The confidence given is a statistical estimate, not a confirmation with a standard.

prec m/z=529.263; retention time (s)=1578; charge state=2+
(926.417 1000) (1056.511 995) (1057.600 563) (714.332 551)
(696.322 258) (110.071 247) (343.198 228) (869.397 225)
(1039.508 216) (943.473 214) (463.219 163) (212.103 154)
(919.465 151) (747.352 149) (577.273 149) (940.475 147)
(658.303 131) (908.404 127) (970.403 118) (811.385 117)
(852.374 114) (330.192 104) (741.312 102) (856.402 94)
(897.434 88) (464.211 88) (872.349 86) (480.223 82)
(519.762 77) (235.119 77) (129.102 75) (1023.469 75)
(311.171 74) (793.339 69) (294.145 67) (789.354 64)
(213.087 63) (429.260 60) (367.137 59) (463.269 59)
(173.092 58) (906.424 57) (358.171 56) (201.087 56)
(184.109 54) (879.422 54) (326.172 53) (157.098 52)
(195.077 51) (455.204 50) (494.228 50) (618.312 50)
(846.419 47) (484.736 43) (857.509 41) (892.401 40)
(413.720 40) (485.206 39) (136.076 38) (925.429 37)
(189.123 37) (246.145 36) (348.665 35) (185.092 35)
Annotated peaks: 184.109 [a2] | 189.123 [y2] | 195.077 [b2-NH3] | 212.103 [b2] | 294.145 [b3-NH3] | 311.171 [b3] | 484.736 [b9++] | 618.312 [y6] | 747.352 [y7] | 846.419 [y8] | 852.374 [b8-NH3] | 869.397 [b8] | 943.473 [y9]
Top candidate: NPVEDKDAVA (prob. 90%)
Mods: none
Calculated mass: 1056.5088 Da
Bonds covered: 6 of 9
Precursor neutral mass: 1056.511 Da
Residues the ladder does not order: D5-A8
Likely also present: HPLHNDPNL, charge 2, m/z 528.77; its peaks: 235.119 [b2] | 246.145 [y2] | 343.198 [y3] | 714.332 [b6] | 811.385 [b7] | 919.465 [y8] | 925.429 [b8]

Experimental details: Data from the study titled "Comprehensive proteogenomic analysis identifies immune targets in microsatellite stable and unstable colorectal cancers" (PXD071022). Biological source: Homo sapiens. Recorded for this sample: material: primary tumor tissue (large intestine); clinical group: colorectal adenocarcinoma; extract: HLA class I peptides (W6/32 immunoprecipitation). Note that the peptides were measured with no protease digestion. The peptides were measured on Orbitrap Ascend.